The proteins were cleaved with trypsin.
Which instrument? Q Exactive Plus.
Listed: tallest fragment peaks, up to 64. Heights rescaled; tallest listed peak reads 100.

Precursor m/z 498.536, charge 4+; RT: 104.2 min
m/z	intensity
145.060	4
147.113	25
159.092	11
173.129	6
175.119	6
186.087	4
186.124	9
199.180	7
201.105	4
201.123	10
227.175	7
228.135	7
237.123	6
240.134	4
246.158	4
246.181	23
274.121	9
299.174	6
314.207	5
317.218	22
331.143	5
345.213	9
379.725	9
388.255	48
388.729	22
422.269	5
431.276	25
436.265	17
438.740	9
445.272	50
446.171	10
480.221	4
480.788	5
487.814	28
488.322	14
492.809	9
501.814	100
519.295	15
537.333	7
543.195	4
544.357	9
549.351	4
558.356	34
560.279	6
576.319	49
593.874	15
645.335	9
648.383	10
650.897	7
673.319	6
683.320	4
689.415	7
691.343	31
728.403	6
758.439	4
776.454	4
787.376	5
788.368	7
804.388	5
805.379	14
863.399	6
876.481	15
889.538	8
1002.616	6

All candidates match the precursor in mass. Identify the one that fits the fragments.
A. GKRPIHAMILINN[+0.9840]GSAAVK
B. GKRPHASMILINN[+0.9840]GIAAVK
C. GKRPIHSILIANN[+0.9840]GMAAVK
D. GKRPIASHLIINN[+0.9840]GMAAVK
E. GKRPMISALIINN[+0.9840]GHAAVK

C

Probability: 0.99
Interpreted peaks:
147.113,y1
246.181,y2
317.218,y3
388.255,y4
519.295,y5
576.319,y6
691.343,y7
805.379,y8
186.124,b2
689.415,b6
345.213,b6++
776.454,b7
388.729,b7++
889.538,b8
445.272,b8++
1002.616,b9
501.814,b9++
558.356,b10++
593.874,b11++
650.897,b12++
788.368,y8-NH3
758.439,b7-H2O
379.725,b7-H2O++
436.265,b8-H2O++
492.809,b9-H2O++
549.351,b10-H2O++
728.403,b14-NH3++
173.129,internal SI-CO
186.087,internal AN
199.180,internal IL-CO
201.123,internal SI
227.175,internal IL
274.121,internal MAA
314.207,internal SIL
331.143,internal GMAA